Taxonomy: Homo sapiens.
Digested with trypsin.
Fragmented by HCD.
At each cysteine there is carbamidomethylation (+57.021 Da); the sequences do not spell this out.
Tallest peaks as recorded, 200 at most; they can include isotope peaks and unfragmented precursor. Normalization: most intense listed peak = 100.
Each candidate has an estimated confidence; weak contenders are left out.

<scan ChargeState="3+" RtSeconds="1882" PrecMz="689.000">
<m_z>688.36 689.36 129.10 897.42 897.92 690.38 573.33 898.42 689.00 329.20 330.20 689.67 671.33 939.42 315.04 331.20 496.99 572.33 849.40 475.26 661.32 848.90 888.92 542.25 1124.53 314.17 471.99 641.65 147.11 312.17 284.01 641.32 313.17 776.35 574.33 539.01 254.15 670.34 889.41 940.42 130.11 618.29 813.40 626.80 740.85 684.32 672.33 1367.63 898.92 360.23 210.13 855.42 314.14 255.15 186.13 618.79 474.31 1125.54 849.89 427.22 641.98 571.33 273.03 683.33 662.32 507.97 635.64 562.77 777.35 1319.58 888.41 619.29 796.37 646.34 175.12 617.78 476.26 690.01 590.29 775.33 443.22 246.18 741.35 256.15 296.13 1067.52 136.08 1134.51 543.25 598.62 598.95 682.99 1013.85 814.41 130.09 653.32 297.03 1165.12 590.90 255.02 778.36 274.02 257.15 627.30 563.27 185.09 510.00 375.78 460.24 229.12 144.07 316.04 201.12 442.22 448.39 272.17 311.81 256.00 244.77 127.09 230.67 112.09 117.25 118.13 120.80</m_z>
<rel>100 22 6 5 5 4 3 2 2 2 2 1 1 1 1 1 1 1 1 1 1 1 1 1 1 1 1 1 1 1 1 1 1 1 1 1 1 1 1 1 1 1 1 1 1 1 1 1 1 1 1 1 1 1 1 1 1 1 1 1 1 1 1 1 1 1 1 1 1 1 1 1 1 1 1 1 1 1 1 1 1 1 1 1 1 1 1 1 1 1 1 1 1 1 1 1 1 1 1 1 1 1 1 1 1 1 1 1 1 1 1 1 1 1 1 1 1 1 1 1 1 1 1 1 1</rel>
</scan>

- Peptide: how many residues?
  It contains 18 residues.

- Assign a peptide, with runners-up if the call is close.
  (+42.01)-TKPSELDQGKYDADDNVK, near certain, 99%

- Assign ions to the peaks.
  147.11 y1; 246.18 y2; 360.23 y3; 475.26 y4; 590.29 y5; 661.32 y6; 776.35 y7; 939.42 y8; 1067.52 y9; 1124.53 y10; 562.77 y10++; 626.80 y11++; 1367.63 y12; 684.32 y12++; 740.85 y13++; 848.90 y15++; 897.42 y16++; 598.62 y16+++; 641.32 y17+++; 144.07 b1; 813.40 b7; 129.10 y1-H2O; 130.09 y1-NH3; 618.29 y11-NH3++; 888.41 y16-H2O++; 888.92 y16-NH3++; 254.15 b2-H2O; 796.37 b7-NH3; 682.99 p-H2O+++; 683.33 p-NH3+++; 689.00 p+++; 296.13 internal-PSE-H2O; 314.14 internal-PSE; 542.25 internal-PSELD; 136.08 imm(Y); 130.11 y1-H2O isotope; 476.26 y4 isotope; 543.25 internal-PSELD isotope; 563.27 y10++ isotope; 598.95 y16+++ isotope; 618.79 y11-NH3++ isotope; 619.29 y11-NH3++ 2nd isotope; 627.30 y11++ isotope; 641.65 y17+++ isotope; 641.98 y17+++ 2nd isotope; 662.32 y6 isotope; 777.35 y7 isotope; 778.36 y7 2nd isotope; 849.40 y15++ isotope; 897.92 y16++ isotope; 898.42 y16++ 2nd isotope; 898.92 y16++ 3rd isotope; 940.42 y8 isotope